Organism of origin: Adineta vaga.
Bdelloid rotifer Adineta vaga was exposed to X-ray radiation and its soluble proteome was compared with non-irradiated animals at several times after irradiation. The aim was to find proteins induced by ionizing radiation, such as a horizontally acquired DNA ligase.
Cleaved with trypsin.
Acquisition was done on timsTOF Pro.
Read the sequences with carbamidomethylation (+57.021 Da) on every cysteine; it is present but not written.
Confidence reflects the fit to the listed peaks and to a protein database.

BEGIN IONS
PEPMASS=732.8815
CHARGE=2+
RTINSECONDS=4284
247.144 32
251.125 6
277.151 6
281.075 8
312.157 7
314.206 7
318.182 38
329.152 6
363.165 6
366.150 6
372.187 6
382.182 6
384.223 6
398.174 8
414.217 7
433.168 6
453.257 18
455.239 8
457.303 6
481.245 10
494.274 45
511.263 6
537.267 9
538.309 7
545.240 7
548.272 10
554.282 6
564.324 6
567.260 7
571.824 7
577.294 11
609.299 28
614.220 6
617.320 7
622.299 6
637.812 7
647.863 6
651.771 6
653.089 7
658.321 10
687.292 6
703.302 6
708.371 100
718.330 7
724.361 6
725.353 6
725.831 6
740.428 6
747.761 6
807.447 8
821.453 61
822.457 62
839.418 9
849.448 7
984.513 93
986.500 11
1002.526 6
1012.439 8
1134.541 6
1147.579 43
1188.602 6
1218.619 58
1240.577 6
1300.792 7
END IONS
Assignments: y6 at 708.371, y8 at 984.513, y7 M+1 at 822.457, y7 at 821.453, y10 at 1218.619, y4 at 494.274, y9 at 1147.579, b3 at 318.182, b2 at 247.144, y5 at 609.299, b4 at 481.245, int(AYY) at 398.174, p-NH3++ at 724.361
Suggested sequence: FVAYYIVDGYVR
Estimated confidence: high, 99%
Monoisotopic mass: 1463.7449 Da; Mass error: +2.4 ppm; Bond coverage: 7 of 11; Neutral mass: 1463.748 Da